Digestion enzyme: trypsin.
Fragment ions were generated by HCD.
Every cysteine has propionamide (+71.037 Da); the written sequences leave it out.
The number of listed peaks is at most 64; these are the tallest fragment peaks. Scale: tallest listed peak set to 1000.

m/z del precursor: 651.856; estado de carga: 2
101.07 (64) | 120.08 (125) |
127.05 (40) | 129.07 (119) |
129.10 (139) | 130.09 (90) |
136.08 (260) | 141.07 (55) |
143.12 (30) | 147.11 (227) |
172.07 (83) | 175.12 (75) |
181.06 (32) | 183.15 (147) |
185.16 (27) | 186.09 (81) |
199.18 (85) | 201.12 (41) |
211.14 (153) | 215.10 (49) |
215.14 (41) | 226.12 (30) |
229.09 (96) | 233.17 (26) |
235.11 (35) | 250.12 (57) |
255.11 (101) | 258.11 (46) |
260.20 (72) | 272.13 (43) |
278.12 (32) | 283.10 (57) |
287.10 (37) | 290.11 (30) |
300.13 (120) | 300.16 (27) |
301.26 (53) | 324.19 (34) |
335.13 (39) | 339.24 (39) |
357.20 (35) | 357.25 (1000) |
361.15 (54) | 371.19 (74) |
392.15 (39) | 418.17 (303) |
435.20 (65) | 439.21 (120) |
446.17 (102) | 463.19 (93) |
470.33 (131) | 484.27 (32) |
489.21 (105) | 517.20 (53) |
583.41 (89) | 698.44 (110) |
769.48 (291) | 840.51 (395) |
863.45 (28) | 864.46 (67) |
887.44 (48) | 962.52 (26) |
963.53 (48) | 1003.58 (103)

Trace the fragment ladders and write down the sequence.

Charge 2+ and m/z 651.856 put the neutral mass of the precursor at 1301.697 Da.

y series read C-terminus first; origin at water plus a proton (19.018):
y1 147.11: +128.09 = K
y2 260.20: +113.09 = L/I
y3 357.25: +97.05 = P
y4 470.33: +113.08 = L/I
y5 583.41: +113.08 = L/I
y6 698.44: +115.03 = D
y7 769.48: +71.04 = A
y8 840.51: +71.03 = A
y9 1003.58: +163.07 = Y
Gap from the last y ion to MH+: 299.12 = unidentified residues

b series | from N-terminus | start H+ (1.007):
b(n) 129.07: +128.06 = possibly Q, or A + G
b(n) 186.09: +57.02 = G
b(n) 300.13: +114.04 = N
b(n) 463.19: +163.06 = Y

Sequence with mass gaps: [128.06]GNYAADLLPLK. Any L could be I.

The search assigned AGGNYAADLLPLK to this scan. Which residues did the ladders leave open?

- AG: calculated 128.059, observed 128.06
Calculated mass 1301.698 Da; observed 1301.697 Da.

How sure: 99%
Peak annotations:
y3+: 357.25
y8+: 840.51
y7+: 769.48
imm(Y): 136.08
y1+: 147.11
internal LP: 211.14
internal LP-CO: 183.15
y1-H2O+: 129.10
y4+: 470.33
b4+: 300.13
b2+: 129.07
y6+: 698.44
y9+: 1003.58
b5-NH3+: 446.17
internal GGN: 229.09
b5+: 463.19
y1-NH3+: 130.09
y5+: 583.41
internal GN: 172.07
b3+: 186.09
internal AADL: 371.19
y2+: 260.20
a5+: 435.20
a2+: 101.07
internal NY-CO: 250.12
b4-NH3+: 283.10
b6-NH3+: 517.20
internal AAD: 258.11
a4+: 272.13
internal GNY: 335.13
internal GGNY: 392.15
internal YA: 235.11
internal NY: 278.12